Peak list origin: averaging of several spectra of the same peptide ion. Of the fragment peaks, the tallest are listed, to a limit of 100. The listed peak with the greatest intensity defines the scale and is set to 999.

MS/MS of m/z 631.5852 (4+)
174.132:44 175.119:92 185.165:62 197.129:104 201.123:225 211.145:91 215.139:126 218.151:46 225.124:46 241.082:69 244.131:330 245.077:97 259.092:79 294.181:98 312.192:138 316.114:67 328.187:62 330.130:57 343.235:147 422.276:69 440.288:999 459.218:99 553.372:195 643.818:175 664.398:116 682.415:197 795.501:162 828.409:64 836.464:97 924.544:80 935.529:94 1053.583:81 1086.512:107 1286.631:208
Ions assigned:
- 343.235: y3 +PVK
- 440.288: y4 +P
- 553.372: y5 +L
- 682.415: y6 +E
- 795.501: y7 +L
- 924.544: y8 +E
- 1053.583: y9 +E
- 201.123: b2 +SL
- 828.409: b8
- 1286.631: b12
- 643.818: b12^2
- 422.276: y4-H2O
- 664.398: y6-H2O
- 197.129: internal PV
- 211.145: internal LP
- 241.082: internal EE-H2O
- 245.077: internal DE
- 259.092: internal EE
- 294.181: internal PPV
- 316.114: internal DEA
- 330.130: internal AEE
- 459.218: internal KNTD
Top candidate: SLDEAQAIKNTDIAEELELPPVK
ID confidence: probable, 90%
Chemical formula: C110H183N27O40
Theoretical neutral mass: 2522.3116 Da
Intensity explained: 74%
Backbone bonds with an ion: 10 of 22
Organism: Escherichia coli

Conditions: Origin (species): Escherichia coli. Fragmentation was carried out by HCD.